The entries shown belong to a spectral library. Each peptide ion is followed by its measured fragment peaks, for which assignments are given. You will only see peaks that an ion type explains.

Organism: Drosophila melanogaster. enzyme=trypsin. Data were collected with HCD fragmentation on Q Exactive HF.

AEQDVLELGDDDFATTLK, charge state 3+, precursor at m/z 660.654
(147.113 0.139) [y1]
(173.056 0.062) [internal-GD]
(173.092 0.106) [a2]
(187.146 0.075) [internal-TL-CO]
(201.087 0.146) [b2]
(215.103 0.074) [internal-DV]
(215.139 0.147) [internal-TL]
(225.124 0.050) [internal-LE-H2O]
(231.062 0.078) [internal-DD]
(243.134 0.212) [internal-LE]
(244.093 0.154) [internal-QD]
(260.199 0.081) [y2]
(286.141 0.095) [internal-LGD]
(329.144 0.087) [b3]
(343.160 0.089) [internal-QDV]
(346.087 0.059) [internal-DDD]
(361.244 0.197) [y3]
(403.112 0.069) [internal-GDDD]
(444.172 0.184) [b4]
(456.245 0.086) [internal-QDVL]
(462.292 0.260) [y4]
(515.248 0.085) [a5]
(525.233 0.090) [b5-H2O]
(533.332 0.364) [y5]
(543.241 0.335) [b5]
(656.324 0.179) [b6]
(680.398 0.355) [y6]
(785.367 0.281) [b7]
(795.427 0.237) [y7]
(910.453 0.445) [y8]
(1025.476 0.318) [y9]
(1082.500 1.000) [y10]
(1195.583 0.242) [y11]
Match confidence: secure

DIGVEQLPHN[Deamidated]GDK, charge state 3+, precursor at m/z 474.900
(110.072 0.065) [Imm-H]
(129.103 0.574) [y1-H2O]
(130.087 0.139) [y1-NH3]
(147.113 0.295) [y1]
(201.124 1.000) [a2]
(229.118 0.172) [b2]
(286.140 0.077) [b3]
(319.161 0.046) [y3]
(350.148 0.050) [internal-PHN[Deamidated]]
(434.188 0.075) [y4]
(571.251 0.063) [y5]
(668.298 0.484) [y6]
(781.386 0.120) [y7]
(834.442 0.101) [b8-H2O]
(909.442 0.049) [y8]
Match confidence: probable

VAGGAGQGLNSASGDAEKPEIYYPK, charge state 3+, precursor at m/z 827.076
(171.112 0.236) [b2]
(186.087 0.245) [internal-GQ]
(226.153 0.201) [y2-H2O]
(244.166 1.000) [y2]
(257.124 0.295) [internal-AGQ]
(407.227 0.265) [y3]
(524.249 0.200) [b7-NH3]
(683.376 0.196) [y5]
(794.401 0.165) [y6-H2O]
(884.927 0.464) [y16++]
(909.468 0.672) [y7]
(969.972 0.727) [y18++]
(1037.575 0.206) [y8]
(1062.512 0.429) [y20++]
(1155.074 0.171) [y23++]
(1237.646 0.281) [y10]
(1409.707 0.205) [y12]
(1496.720 0.556) [y13]
Match confidence: secure

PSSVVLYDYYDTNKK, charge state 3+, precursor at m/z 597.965
(129.102 0.145) [y1-H2O]
(130.087 0.074) [y1-NH3]
(136.076 1.000) [Imm-Y]
(147.113 0.157) [y1]
(157.098 0.106) [a2]
(185.092 0.071) [b2]
(185.164 0.082) [internal-VL-CO]
(187.108 0.065) [internal-SV]
(213.161 0.053) [internal-VL]
(251.103 0.081) [internal-YD-CO]
(254.114 0.100) [b3-H2O]
(256.129 0.106) [internal-SSV-H2O]
(272.124 0.111) [b3]
(274.140 0.073) [internal-SSV]
(279.098 0.147) [internal-YD]
(286.177 0.084) [internal-SVV]
(343.198 0.056) [a4]
(353.181 0.135) [b4-H2O]
(371.192 0.224) [b4]
(373.208 0.058) [internal-SSVV]
(384.699 0.045) [y6++]
(389.250 0.070) [y3]
(392.184 0.065) [internal-LYD]
(442.162 0.046) [internal-YDY]
(442.267 0.094) [a5]
(452.247 0.054) [b5-H2O]
(470.262 0.355) [b5]
(490.299 0.166) [y4]
(555.349 0.046) [a6]
(565.337 0.049) [b6-H2O]
(583.345 0.237) [b6]
(605.333 0.265) [y5]
(768.392 0.376) [y6]
(861.442 0.141) [b8]
(931.448 0.279) [y7]
(1029.459 0.054) [y8-NH3]
(1046.483 0.347) [y8]
(1209.546 0.296) [y9]
(1322.622 0.169) [y10]
(1421.687 0.075) [y11]
Match confidence: secure

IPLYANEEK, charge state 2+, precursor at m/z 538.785
(84.045 0.067) [Imm-E-H2O]
(84.081 0.087) [Imm-K-NH3]
(86.097 0.849) [Imm-L/I]
(102.055 0.084) [Imm-E]
(129.103 0.121) [y1-H2O]
(130.087 0.085) [y1-NH3]
(136.076 0.095) [Imm-Y]
(147.113 0.179) [y1]
(183.150 0.585) [a2]
(211.144 0.513) [b2]
(258.146 0.088) [y2-H2O]
(276.156 0.158) [y2]
(387.192 0.060) [y3-H2O]
(482.242 0.558) [y8++]
(519.239 0.094) [y4]
(590.285 0.288) [y5]
(688.330 0.113) [internal-PLYANE]
(753.344 1.000) [y6]
(866.428 0.553) [y7]
(963.482 0.325) [y8]
Match confidence: secure